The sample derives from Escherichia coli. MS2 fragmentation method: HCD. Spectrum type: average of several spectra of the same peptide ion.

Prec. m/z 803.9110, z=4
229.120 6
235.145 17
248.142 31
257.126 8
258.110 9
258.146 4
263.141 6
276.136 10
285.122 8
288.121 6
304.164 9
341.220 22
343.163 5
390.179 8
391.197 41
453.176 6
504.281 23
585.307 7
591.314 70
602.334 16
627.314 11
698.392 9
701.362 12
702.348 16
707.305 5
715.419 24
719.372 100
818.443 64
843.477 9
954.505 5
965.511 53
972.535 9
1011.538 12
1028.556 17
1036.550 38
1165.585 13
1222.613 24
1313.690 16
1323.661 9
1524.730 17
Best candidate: LVQFNIQQGIDGLYVGGSTGEAFVQSLSER
Assignment confidence: 99%
Other candidates: none
Modifications: none
Backbone bonds with an ion: 18 of 29
Source protein: N-acetylneuraminate lyase (nanA, P0A6L4)
Position in protein: 30-59
Peak labels: 304.164 y2; 391.197 y3; 504.281 y4; 591.314 y5; 719.372 y6; 818.443 y7; 965.511 y8; 1036.550 y9; 1165.585 y10; 1222.613 y11; 1323.661 y12; 1524.730 y15; 341.220 b3; 602.334 b5; 715.419 b6; 843.477 b7; 1028.556 b9; 1313.690 b12; 701.362 y6-H2O; 702.348 y6-NH3; 585.307 b5-NH3; 698.392 b6-NH3; 954.505 b8-NH3; 1011.538 b9-NH3; 229.120 internal-ID; 235.145 internal-YV-CO; 248.142 internal-QF-CO; 257.126 internal-QQ; 258.110 internal-GEA; 263.141 internal-YV; 276.136 internal-QF; 288.121 internal-TGE; 343.163 internal-GIDG; 390.179 internal-QFN